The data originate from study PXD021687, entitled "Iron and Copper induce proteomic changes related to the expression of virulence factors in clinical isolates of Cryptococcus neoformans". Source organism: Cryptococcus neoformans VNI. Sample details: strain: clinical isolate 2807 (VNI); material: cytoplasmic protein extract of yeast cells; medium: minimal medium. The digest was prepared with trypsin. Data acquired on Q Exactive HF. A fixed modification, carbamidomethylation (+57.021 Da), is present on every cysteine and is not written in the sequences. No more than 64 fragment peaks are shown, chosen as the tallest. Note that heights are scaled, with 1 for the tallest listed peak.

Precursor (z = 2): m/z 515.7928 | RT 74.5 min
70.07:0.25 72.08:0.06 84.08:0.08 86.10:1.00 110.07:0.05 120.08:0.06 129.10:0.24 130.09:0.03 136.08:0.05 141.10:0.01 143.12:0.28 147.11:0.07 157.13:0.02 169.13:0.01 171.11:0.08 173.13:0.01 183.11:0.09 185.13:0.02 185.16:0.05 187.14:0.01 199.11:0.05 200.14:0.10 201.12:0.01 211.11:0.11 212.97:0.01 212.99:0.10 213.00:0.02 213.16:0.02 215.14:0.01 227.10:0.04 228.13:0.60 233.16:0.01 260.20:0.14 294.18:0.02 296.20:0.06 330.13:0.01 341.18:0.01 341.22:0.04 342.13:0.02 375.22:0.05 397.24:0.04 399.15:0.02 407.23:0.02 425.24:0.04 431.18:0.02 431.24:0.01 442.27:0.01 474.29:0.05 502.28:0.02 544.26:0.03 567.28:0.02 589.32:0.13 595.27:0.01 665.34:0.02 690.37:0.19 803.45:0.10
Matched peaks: 147.11 = y1, 260.20 = y2, 375.22 = y3, 474.29 = y4, 589.32 = y5, 690.37 = y6, 803.45 = y7, 228.13 = b2, 341.22 = b3, 442.27 = b4, 129.10 = y1-H2O, 130.09 = y1-NH3, 211.11 = b2-NH3, 425.24 = b4-NH3, 200.14 = a2, 187.14 = internal-IT-CO, 215.14 = internal-IT, 330.13 = internal-DVD, 431.18 = internal-TDVD, 72.08 = imm(V), 84.08 = imm(K-NH3), 86.10 = imm(L/I)
Best candidate: LNITDVDLK
Certainty: 99%
PTMs: none
Chemical formula: C45H79N11O16
Precursor mass error: +0.4 ppm
Intensity explained: 67%
Bonds covered: 7 of 8
Protein match: Phosphoglycerate kinase (CNAG_03358, J9VQN8)
Protein positions: 7-15
Protein's organism: Cryptococcus neoformans
Neutral mass: 1029.571 Da